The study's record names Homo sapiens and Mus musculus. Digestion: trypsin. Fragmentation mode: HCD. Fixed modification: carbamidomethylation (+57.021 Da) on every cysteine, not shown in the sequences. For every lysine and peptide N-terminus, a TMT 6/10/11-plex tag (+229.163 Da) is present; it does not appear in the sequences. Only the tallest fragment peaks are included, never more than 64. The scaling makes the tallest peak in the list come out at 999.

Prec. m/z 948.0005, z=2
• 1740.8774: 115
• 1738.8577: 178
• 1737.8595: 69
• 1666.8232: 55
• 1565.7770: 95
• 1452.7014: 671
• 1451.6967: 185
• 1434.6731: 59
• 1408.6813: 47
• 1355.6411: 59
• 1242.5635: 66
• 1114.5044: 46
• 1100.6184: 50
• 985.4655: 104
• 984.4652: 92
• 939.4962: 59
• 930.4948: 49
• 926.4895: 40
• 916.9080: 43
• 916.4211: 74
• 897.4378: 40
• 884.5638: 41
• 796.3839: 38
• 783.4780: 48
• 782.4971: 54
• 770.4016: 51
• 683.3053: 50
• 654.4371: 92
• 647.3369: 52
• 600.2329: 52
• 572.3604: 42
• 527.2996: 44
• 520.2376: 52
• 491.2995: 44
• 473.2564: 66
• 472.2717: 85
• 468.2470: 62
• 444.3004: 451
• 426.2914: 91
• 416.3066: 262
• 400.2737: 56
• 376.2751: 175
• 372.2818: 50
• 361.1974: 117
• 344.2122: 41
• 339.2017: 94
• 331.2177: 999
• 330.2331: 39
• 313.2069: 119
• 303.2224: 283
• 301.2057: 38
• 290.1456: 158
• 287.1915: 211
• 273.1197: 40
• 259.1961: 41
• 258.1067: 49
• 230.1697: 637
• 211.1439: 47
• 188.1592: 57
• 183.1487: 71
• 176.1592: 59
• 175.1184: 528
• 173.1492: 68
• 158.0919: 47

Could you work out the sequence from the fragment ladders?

The precursor at m/z 948.0005, charge 2+, has a neutral mass of 1893.986 Da.

y series | from C-terminus | start H2O + H+ (19.018):
y1 175.1184: +156.1006 = R
y2 290.1456: +115.0272 = D
y4 520.2376: +230.0920 = maybe E + T, or M + V; order not shown
y5 683.3053: +163.0677 = Y
y6 796.3839: +113.0786 = L/I
y7 897.4378: +101.0539 = T
y8 984.4652: +87.0274 = S
y ion 1451.6967: +467.2315 = a gap that this step does not resolve
Delta mass, final y ion to intact peptide (MH+): 443.30 = maybe L/I + T, after taking off the terminal +229.16; order not shown

b series, read from the N-terminus, beginning at a proton (1.007):
b1 331.2177: +330.2104 = T with the terminal +229.16
b2 444.3004: +113.0827 = L/I
b4 654.4371: +210.1367 = maybe L/I + P; order not shown
b5 782.4971: +128.0600 = Q

Across the two ladders, b 782.4971 to the complement of y 984.4652: 129.04 = E

These singly charged ions give only part of the sequence: TL[210.1367 Da]QESTLY[230.0920 Da]DR. Leu and Ile weigh the same, so both are written L.

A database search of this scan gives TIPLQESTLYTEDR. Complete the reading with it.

210.1367: PL, 210.137 by calculation
230.0920: TE, 230.090 by calculation
Its calculated mass is 1893.989 Da, and the precursor gives 1893.986.

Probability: 0.99
What each peak is: y1-17 at 158.0919; y1 at 175.1184; int(IP-28) at 183.1487; int(IP) at 211.1439; intact tag at 230.1697; int(QE) at 258.1067; y2-17 at 273.1197; y2 at 290.1456; a1 at 303.2224; b1 at 331.2177; int(PLQ) at 339.2017; a2 at 416.3066; b2-18 at 426.2914; b2 at 444.3004; int(PLQE) at 468.2470; y4 at 520.2376; b4 at 654.4371; y5 at 683.3053; b5 at 782.4971; y6 at 796.3839; y7 at 897.4378; prec-17^2 at 939.4962; y8 at 984.4652; y8 iso1 at 985.4655; y12-17 at 1434.6731; y12 at 1451.6967